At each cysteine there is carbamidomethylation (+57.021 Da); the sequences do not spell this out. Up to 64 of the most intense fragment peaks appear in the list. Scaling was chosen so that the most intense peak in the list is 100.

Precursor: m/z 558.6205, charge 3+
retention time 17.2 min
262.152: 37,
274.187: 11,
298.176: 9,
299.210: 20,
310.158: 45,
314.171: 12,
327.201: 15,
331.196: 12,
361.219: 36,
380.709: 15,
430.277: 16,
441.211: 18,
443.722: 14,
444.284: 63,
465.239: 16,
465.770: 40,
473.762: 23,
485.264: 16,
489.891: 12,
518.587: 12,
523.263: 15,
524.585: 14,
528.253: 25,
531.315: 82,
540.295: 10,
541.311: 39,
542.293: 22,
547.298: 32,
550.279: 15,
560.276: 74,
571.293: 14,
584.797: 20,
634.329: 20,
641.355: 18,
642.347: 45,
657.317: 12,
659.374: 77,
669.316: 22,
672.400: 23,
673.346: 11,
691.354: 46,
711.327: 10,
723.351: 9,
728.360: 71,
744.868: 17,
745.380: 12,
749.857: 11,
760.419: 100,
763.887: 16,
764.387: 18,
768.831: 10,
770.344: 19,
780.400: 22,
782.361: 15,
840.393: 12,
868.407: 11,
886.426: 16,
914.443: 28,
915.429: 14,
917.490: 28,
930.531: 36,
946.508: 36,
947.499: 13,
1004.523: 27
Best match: AKVADGGEWTQSPLSK [almost certain, 99%]
PTMs: none | Calculated mass: 1672.8420 Da | Error: -1.4 ppm | Matched intensity: 41% | Backbone bonds with an ion: 9 of 15 | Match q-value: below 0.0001 | From protein: Aspartate--tRNA(Asp/Asn) ligase (aspS, Q1D3C3) | Protein positions: 366-381 | Protein's organism: Myxococcus xanthus | Precursor neutral mass: 1672.840 Da | Order taken from the database: A1-V3, A4-D5, G7-E8, P13-S15
Ion assignments: 444.284 y4; 531.315 y5; 659.374 y6; 760.419 y7; 380.709 y7(2+); 946.508 y8; 473.762 y8(2+); 299.210 b3; 485.264 b5; 542.293 b6; 728.360 b8; 914.443 b9; 764.387 b15(2+); 641.355 y6-H2O; 642.347 y6-NH3; 465.239 y8-NH3(2+); 711.327 b8-NH3; 298.176 int SPL

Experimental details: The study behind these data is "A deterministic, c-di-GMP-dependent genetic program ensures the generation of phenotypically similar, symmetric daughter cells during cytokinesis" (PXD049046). The origin of the sample is Myxococcus xanthus. The sample: material: cells; treatment: biotin 100 µM and cephalexin 35 µg/ml; time: 4 h; medium: 1% CTT liquid medium; extract: streptavidin enrichment of biotinylated proteins, on-bead tryptic digest. Cleavage enzyme: trypsin. Fragmentation by HCD; spectra measured on Orbitrap Exploris 480.